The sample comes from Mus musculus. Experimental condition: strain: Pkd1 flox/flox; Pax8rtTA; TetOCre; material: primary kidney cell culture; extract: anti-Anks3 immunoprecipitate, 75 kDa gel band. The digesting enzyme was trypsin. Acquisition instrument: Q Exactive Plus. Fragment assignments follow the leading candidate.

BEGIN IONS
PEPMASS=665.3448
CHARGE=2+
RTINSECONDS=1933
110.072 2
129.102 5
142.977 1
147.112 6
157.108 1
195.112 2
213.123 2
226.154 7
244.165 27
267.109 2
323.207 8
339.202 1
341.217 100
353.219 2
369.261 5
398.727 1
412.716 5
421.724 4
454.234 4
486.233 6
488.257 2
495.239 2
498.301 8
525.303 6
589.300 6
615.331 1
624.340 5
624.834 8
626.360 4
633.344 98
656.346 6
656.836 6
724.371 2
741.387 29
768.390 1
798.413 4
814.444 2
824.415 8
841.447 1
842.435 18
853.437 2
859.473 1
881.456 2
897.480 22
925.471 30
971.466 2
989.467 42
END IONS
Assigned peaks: 147.112 y1, 244.165 y2, 341.217 y3, 488.257 y4, 589.300 y5, 369.261 b3, 498.301 b4, 626.360 b5, 741.387 b6, 842.435 b7, 421.724 b7^2, 989.467 b8, 495.239 b8^2, 129.102 y1-18, 226.154 y2-18, 323.207 y3-18, 525.303 y5-64, 768.390 y7-64, 412.716 b7-18^2, 925.471 b8-64, 971.466 b8-18, 486.233 b8-18^2, 814.444 a7, 633.344 precursor-64^2, 656.836 precursor-17^2, 195.112 internal PP
Plausible peptides:
1) RIVEQDTM[+15.9949]PPK [99%]
Theoretical neutral mass: 1328.6758 Da; Bonds covered: 8 of 10; Measured neutral mass: 1328.675 Da; Order not shown by the fragments: R1-V3